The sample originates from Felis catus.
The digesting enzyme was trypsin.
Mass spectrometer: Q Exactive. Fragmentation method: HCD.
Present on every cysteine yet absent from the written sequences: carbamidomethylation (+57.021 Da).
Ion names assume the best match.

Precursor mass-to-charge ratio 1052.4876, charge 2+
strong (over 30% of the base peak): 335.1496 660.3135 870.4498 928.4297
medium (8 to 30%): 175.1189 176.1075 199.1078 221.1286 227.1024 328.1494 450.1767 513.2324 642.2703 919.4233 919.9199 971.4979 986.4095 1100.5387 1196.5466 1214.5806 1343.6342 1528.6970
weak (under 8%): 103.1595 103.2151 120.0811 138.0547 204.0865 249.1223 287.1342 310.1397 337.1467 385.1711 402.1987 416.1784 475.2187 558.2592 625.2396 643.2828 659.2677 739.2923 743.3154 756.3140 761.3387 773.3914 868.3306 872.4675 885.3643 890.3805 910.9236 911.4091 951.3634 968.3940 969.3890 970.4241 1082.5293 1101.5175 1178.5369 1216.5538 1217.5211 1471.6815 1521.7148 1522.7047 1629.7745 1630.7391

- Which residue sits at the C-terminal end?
  Arginine, written R.

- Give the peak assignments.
  120.0811 Imm-F, 175.1189 y1, 199.1078 TP internal, 221.1286 a2, 227.1024 PE internal, 249.1223 b2, 287.1342 TGQ internal, 310.1397 TPE-H2O internal, 328.1494 TPE internal, 335.1496 y2, 385.1711 PETG internal, 416.1784 ETGQ internal, 450.1767 y3, 475.2187 b4, 513.2324 PETGQ internal, 558.2592 b5-H2O, 642.2703 PETGQE internal, 643.2828 y5-NH3, 660.3135 y5, 761.3387 b7, 773.3914 y6, 870.4498 y7, 890.3805 b8, 919.4233 y16-H2O++, 919.9199 y16-NH3++, 928.4297 y16++, 971.4979 y8, 986.4095 b9-H2O, 1082.5293 y9-H2O, 1100.5387 y9, 1214.5806 y10, 1343.6342 y11, 1471.6815 y12, 1528.6970 y13

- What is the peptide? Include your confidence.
  FTPETGQENETPLPIDCR (confidence 99%)

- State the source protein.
  Complement component C9 (C9, A0ABI8A5A3), residues 27 to 44.

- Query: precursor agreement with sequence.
  The m/z calculates to 1052.4862, so the error is +1.3 ppm.